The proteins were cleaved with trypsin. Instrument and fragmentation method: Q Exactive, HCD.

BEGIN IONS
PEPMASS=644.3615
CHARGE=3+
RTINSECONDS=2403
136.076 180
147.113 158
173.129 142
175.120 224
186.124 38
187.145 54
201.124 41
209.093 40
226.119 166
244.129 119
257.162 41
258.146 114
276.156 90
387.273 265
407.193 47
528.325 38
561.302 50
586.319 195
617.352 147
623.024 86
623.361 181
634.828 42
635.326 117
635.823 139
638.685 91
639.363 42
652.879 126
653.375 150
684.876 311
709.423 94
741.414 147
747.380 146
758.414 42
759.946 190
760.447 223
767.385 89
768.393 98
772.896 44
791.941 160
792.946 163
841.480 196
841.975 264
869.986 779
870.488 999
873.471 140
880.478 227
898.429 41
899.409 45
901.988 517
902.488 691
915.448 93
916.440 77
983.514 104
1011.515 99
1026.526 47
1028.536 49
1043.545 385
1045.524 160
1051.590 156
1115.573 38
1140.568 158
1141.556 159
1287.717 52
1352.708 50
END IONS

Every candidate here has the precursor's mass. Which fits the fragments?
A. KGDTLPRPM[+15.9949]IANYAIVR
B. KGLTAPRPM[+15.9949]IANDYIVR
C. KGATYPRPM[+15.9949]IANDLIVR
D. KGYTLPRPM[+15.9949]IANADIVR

D; KGYTLPRPM[+15.9949]IANADIVR. A count of matched b and y ions gives 7 for A, 6 for B, 7 for C and 11 for D.

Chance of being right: 99%
Matched peaks:
- 136.076: immonium Y
- 175.120: y1
- 186.124: b2
- 257.162: y2-NH3
- 387.273: y3
- 623.024: p-CH4SO(3+)
- 623.361: p-CH4SO(3+) M+1
- 638.685: p-NH3(3+)
- 652.879: y12-CH4SO(2+)
- 653.375: y12-CH4SO(2+) M+1
- 684.876: y12(2+)
- 709.423: y13-CH4SO(2+)
- 741.414: y13(2+)
- 758.414: y7
- 759.946: y14-CH4SO(2+)
- 760.447: y14-CH4SO(2+) M+1
- 772.896: b14(2+)
- 791.941: y14(2+)
- 869.986: b16-H2O(2+)
- 870.488: b16-H2O(2+) M+1
- 873.471: y15(2+)
- 901.988: y16(2+)
- 902.488: y16(2+) M+1
- 1043.545: b9-NH3
- 1051.590: y10-CH4SO
- 1115.573: y10